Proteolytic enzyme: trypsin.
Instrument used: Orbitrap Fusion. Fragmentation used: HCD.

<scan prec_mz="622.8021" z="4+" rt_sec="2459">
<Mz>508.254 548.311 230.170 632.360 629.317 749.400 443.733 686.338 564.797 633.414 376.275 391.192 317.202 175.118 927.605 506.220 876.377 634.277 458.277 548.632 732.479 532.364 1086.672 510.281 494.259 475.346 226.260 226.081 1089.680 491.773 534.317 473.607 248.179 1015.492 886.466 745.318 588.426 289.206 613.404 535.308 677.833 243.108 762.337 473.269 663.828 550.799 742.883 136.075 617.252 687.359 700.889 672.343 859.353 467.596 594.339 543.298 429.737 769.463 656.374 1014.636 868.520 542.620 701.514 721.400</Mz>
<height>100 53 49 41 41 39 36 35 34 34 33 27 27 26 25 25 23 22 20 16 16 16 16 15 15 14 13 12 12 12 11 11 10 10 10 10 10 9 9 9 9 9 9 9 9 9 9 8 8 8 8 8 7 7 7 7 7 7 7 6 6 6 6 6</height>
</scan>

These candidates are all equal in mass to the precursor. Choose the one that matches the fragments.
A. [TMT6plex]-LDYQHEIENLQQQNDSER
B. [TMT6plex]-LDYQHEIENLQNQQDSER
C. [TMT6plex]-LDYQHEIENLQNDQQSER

(B)
Matches among the b and y ions: 14 for A, 16 for B and 14 for C.

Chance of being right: 0.99
Peak identities:
ion	m/z
b6(2+)	508.254
intact tag	230.170
b8(2+)	629.317
b4	749.400
b5(2+)	443.733
b9(2+)	686.338
b7(2+)	564.797
y3	391.192
y1	175.118
y4	506.220
y7	876.377
y5	634.277
b2	458.277
b6	1015.492
b5	886.466
int. QN	243.108
y6	762.337
b10(2+)	742.883
imm Y	136.075
y5-NH3	617.252
y7-NH3	859.353